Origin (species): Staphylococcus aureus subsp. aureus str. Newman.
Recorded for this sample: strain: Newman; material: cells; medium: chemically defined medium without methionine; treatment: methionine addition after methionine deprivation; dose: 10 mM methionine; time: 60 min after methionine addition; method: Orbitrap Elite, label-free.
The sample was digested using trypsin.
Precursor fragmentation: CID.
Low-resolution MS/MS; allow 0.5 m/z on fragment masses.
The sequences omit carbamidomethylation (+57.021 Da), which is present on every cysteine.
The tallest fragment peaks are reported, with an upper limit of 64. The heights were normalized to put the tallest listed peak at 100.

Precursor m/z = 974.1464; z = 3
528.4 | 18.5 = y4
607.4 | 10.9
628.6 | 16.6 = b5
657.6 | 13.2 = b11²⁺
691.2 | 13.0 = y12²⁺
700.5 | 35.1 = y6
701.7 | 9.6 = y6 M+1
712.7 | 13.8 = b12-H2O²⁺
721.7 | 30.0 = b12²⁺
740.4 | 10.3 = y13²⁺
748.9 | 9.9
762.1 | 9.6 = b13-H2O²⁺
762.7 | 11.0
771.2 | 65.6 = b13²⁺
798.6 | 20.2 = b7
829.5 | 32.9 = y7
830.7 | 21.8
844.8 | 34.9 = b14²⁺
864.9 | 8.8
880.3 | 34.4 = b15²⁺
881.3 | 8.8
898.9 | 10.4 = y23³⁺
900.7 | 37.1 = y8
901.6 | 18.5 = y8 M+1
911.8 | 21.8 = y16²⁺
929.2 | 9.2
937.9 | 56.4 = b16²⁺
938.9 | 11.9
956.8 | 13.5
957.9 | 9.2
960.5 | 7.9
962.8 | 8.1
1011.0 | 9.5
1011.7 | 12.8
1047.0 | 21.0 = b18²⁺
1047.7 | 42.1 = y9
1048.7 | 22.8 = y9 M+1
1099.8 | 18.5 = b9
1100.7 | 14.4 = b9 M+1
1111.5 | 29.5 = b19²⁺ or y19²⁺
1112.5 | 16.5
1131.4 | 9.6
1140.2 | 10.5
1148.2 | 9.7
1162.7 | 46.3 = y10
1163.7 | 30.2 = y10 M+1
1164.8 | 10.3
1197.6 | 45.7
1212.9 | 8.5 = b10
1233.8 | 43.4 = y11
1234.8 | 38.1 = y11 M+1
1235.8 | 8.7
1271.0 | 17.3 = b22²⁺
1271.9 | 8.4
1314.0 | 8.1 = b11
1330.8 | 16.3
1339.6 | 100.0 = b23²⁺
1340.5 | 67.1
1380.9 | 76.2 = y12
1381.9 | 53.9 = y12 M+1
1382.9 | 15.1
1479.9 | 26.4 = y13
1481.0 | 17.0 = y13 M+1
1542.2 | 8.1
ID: VKREDAVWDLTQVFADFAEGDFHPK [99%]
Calculated monoisotopic mass: 2919.4192 Da
Mass error: -0.6 ppm
Intensity explained: 75%
Backbone bonds with an ion: 17 of 24
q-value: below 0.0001
From protein: Uncharacterized protein SAV0968 (SAV0968, Q99VC2)
Protein positions: 18-42
Protein's organism: Staphylococcus aureus
Measured neutral mass: 2919.417 Da